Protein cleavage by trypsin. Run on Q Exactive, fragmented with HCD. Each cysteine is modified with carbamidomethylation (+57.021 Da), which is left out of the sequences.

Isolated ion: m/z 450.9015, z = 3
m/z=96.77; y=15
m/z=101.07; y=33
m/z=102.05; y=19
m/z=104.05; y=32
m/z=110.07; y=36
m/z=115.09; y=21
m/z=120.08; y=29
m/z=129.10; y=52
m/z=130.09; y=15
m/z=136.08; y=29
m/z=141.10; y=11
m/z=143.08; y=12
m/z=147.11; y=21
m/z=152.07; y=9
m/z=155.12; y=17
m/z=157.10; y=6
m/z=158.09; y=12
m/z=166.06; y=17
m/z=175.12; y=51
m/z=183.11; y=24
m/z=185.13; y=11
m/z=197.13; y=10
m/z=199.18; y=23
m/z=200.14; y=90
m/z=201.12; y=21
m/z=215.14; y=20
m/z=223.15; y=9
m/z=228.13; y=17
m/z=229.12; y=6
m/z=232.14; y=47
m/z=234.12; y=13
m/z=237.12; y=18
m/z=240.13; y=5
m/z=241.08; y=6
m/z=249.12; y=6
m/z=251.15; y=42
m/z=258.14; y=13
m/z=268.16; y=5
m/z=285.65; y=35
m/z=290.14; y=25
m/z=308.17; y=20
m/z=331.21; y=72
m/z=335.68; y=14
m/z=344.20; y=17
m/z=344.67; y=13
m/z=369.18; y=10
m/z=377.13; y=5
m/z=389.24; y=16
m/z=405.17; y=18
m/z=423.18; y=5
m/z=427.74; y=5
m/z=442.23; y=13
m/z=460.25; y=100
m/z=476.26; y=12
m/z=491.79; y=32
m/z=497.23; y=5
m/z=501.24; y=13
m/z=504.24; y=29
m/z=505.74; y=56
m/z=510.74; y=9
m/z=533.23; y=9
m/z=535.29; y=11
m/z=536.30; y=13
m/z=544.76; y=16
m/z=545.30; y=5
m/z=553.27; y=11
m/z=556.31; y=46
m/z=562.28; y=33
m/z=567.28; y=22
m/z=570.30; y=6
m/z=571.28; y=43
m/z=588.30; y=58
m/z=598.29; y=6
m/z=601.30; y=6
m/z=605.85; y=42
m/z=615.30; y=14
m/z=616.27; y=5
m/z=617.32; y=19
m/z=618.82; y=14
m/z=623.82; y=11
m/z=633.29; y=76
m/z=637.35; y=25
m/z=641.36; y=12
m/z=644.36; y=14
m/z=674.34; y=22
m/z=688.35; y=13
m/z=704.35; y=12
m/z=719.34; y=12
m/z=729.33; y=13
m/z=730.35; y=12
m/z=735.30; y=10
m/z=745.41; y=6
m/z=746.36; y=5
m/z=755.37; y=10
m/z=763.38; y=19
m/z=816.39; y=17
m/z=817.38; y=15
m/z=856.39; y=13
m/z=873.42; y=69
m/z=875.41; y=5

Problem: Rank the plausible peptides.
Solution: NLIHGPMQDLGR (99%)

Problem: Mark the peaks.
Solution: 175.12 -> y1; 232.14 -> y2; 460.25 -> y4; 588.30 -> y5; 719.34 -> y6; 816.39 -> y7; 873.42 -> y8; 505.74 -> y9++; 562.28 -> y10++; 618.82 -> y11++; 228.13 -> b2; 535.29 -> b5; 763.38 -> b7; 158.09 -> y1-NH3; 442.23 -> y4-H2O; 570.30 -> y5-H2O; 571.28 -> y5-NH3; 285.65 -> y5-H2O++; 856.39 -> y8-NH3; 497.23 -> y9-NH3++; 553.27 -> y10-H2O++; 308.17 -> b6-NH3++; 746.36 -> b7-NH3; 200.14 -> a2; 423.18 -> int. HGPM; 101.07 -> imm(Q); 104.05 -> imm(M); 110.07 -> imm(H)

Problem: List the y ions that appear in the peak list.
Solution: y1, y2, y4, y5, y6, y7, y8, y9, y10 and y11.